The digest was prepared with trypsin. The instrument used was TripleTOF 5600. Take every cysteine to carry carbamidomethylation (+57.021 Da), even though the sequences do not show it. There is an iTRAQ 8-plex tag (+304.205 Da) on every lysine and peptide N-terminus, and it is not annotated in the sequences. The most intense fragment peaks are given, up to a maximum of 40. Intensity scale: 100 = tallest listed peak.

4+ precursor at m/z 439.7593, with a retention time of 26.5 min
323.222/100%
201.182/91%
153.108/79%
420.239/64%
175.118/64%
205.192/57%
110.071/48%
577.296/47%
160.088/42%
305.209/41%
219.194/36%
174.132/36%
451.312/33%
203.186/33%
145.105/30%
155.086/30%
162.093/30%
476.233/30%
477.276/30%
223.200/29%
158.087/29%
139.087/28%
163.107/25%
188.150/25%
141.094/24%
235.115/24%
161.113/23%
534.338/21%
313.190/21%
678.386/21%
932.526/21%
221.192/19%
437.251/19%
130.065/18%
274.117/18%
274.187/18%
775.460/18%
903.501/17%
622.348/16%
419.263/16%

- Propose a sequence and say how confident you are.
  DKEPGSFIVR (confidence 0.99)

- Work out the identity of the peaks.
  m/z 420.239: b1
m/z 175.118: y1
m/z 534.338: y4
m/z 678.386: y6
m/z 274.187: y2

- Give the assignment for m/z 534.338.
  That's y4 at m/z 534.338, in other words the last 4 residues (FIVR), charge 1+.

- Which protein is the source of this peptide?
  Tensin 3 (TNS3, A0ABI7X8N7), residues 1319 to 1328.